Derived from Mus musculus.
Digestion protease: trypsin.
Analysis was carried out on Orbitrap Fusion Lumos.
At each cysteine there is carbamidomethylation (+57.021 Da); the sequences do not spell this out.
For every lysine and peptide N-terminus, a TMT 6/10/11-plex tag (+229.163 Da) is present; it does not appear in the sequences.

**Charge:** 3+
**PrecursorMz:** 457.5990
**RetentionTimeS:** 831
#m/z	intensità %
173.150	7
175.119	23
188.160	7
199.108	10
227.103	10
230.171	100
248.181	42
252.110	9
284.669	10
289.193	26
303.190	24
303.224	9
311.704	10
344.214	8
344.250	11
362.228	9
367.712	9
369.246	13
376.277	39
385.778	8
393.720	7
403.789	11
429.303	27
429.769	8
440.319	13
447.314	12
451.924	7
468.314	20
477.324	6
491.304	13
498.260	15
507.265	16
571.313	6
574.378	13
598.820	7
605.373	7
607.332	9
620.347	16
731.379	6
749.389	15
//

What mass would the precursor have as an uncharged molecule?
(m/z − 1.00728) × 3 = 1369.775 Da.

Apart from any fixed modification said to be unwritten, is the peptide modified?
None to report.

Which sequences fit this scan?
{"RVHEEDK": "almost certain"}

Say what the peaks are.
230.17 cleaved tag, 376.28 y1, 303.19 b3-NH3++, 468.31 b2-NH3, 620.35 y3, 498.26 b6++, 749.39 y4, 491.30 y2, 311.70 b3++, 367.71 b4-NH3++, 605.37 b3-NH3, 451.92 prec-NH3+++, 731.38 y4-H2O

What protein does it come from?
Inter-alpha-trypsin inhibitor heavy chain H5 (Itih5, Q8BJD1), residues 460 to 466.

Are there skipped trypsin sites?
Count: 1. Location: after R1.